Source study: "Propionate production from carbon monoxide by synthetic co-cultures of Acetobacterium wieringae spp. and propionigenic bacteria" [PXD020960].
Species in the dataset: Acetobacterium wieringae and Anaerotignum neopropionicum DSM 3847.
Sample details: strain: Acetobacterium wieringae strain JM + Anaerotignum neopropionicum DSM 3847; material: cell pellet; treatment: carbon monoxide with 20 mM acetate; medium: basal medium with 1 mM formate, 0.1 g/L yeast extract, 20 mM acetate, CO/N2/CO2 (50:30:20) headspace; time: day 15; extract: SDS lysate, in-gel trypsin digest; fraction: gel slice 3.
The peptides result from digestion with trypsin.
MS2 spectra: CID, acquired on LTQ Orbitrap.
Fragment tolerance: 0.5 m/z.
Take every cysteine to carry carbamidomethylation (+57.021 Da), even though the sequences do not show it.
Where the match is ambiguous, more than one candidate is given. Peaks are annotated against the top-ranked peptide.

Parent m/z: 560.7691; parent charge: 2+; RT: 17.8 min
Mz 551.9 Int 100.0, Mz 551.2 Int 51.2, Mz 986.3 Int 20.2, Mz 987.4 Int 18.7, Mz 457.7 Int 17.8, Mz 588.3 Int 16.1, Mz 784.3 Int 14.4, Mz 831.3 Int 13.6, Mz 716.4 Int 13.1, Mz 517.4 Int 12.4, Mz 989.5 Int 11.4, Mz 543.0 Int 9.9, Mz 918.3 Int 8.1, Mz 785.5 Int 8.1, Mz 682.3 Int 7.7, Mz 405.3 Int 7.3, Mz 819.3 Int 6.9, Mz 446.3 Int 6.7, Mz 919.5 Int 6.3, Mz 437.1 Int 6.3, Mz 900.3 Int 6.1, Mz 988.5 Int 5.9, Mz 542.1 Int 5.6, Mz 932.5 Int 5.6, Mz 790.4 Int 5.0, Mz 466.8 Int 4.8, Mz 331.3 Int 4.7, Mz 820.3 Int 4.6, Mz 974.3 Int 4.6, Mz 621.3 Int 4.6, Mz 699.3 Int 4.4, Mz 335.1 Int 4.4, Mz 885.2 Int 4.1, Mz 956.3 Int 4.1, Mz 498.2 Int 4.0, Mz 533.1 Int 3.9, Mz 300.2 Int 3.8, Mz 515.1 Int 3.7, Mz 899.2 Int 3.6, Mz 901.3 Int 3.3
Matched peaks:
- 331.3: y3
- 446.3: y4
- 517.4: y5
- 588.3: y6
- 716.4: y7
- 831.3: y8
- 932.5: y9
- 466.8: y9++
- 989.5: y10
- 405.3: b4
- 533.1: b5
- 790.4: b8
- 974.3: b10
- 699.3: y7-NH3
- 551.9: precursor-H2O++
Potential peptides:
1) MGTDQAADLAK	confident, 99%
PTMs: none
Formula: C45H77N13O18S
Calculated monoisotopic mass: 1119.5230 Da
Intensity explained: 48%
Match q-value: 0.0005
From protein: Heme-binding protein (ACWI_25670, A0A1F2PFQ7)
Species: Acetobacterium wieringae
Order not shown by the fragments: L9-A10